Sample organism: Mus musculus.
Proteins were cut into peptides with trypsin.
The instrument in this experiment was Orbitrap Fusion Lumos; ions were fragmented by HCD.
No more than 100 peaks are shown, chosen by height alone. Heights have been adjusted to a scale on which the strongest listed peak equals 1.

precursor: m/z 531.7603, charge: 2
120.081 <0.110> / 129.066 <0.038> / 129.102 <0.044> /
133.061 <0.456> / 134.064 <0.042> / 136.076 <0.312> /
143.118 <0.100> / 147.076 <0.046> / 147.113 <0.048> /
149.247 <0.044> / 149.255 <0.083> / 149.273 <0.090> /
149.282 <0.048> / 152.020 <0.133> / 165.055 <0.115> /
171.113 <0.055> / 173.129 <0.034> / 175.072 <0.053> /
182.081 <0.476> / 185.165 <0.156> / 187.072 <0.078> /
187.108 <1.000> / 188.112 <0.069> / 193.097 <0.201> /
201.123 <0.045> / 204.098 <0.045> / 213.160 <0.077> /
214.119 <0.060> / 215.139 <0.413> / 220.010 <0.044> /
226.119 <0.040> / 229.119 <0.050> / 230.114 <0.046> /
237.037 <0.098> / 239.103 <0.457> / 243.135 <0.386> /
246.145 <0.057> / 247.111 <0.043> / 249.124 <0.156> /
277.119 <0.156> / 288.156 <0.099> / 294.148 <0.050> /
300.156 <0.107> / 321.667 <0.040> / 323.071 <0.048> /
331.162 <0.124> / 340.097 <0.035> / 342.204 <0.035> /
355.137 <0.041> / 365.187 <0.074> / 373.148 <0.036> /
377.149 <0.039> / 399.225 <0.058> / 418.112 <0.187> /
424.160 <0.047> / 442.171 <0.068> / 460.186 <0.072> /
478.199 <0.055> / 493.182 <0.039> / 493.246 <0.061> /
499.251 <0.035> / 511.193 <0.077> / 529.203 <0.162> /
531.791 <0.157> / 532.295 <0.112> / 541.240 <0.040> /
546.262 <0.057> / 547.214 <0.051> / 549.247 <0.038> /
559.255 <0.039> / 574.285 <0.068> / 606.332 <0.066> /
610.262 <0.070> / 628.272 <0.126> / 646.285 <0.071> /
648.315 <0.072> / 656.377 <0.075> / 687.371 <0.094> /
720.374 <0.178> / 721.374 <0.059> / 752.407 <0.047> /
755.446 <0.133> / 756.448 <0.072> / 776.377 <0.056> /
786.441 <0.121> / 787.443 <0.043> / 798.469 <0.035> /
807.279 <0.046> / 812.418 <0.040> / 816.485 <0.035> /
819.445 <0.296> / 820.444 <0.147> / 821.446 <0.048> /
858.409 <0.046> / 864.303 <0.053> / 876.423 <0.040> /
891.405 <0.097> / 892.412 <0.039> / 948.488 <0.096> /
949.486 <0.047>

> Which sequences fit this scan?
ADIVM[+15.9949]TQTPA (very strong)

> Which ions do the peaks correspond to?
y2 187.108, y3 288.156, b2 187.072, b3 300.156, b4 399.225, b5 546.262, b8 876.423, y5-H2O 499.251, y6-H2O 646.285, b8-CH4SO 812.418, b8-H2O 858.409, y2 13C 188.112

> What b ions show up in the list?
b2, b3, b4, b5 and b8.

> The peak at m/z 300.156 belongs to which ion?
The ion b3 gives the peak at m/z 300.156; it corresponds to the first 3 residues (ADI), charge 1+.

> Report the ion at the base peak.
It is y2 at m/z 187.108: the last 2 residues (PA), charge 1+.